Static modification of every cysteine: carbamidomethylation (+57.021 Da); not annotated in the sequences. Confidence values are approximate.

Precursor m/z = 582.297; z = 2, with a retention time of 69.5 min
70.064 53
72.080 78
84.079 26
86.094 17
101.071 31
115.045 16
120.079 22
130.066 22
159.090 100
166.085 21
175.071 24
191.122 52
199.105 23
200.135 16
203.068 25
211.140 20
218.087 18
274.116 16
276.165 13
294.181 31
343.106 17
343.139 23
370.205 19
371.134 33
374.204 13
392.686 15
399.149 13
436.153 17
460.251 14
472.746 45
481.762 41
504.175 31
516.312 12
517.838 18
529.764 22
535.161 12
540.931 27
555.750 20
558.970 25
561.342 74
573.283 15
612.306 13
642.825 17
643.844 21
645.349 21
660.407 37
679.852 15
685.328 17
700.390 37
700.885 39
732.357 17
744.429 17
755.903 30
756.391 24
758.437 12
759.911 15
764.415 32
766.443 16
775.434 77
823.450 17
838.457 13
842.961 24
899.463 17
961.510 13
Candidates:
- DSWDVPAVFK: 0.90
Modified residues: none; Explained intensity: 41%; Neutral mass: 1162.579 Da; Residues whose order the peaks leave open: D1-S2, P6-V8, F9-K10
Peak assignments:
159.090 imm. W
72.080 imm. V
775.434 y7
561.342 y5
70.064 imm. P
472.746 y8-NH3++
660.407 y6
371.134 b3-H2O
504.175 b4
294.181 y2
84.079 imm. K-NH3
203.068 b2
175.071 a2
120.079 imm. F
573.283 p-H2O++
961.510 y8

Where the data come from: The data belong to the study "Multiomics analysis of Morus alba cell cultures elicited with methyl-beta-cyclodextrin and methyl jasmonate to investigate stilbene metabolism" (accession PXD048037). The sample was taken from Morus alba. Experimental condition: material: suspension culture cells; extract: total protein, phenol extraction, tryptic digest; treatment: control (unelicited); time: 72 h. Protein digestion was performed with trypsin. Precursors were fragmented using CID; instrument: 6550 iFunnel Q-TOF LC/MS.